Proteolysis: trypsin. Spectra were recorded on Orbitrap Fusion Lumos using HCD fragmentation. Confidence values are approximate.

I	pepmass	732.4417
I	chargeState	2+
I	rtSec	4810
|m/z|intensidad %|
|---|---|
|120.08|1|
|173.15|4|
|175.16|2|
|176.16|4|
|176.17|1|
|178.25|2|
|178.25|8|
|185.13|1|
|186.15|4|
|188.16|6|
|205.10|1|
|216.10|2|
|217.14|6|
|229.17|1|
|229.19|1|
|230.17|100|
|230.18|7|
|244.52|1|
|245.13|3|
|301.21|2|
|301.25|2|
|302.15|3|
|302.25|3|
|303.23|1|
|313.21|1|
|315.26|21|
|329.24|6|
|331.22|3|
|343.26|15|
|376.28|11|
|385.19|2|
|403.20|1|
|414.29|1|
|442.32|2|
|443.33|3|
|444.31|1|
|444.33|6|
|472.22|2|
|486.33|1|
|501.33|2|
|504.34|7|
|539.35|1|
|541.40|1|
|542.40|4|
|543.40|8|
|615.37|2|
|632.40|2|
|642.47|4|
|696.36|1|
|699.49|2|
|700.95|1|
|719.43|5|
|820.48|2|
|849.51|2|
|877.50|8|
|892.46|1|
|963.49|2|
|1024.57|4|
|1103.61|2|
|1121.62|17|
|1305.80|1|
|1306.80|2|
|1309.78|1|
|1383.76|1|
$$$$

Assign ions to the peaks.
120.08 imm(F)
230.17 cleaved tag
302.15 int. PFG
315.26 a1
343.26 b1
376.28 y1
403.20 int. PFGT
486.33 y2-H2O
504.34 y2
615.37 y3-NH3
632.40 y3
719.43 y4
820.48 y5
877.50 y6
1024.57 y7
1103.61 y8-H2O
1121.62 y8

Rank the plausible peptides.
(tmt)-IPFGTSQQK(tmt)
Posterior probability: 99%
Other possibilities: none in contention

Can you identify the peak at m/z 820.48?
m/z 820.48 = y5; the last 5 residues (TSQQK), charge 1+.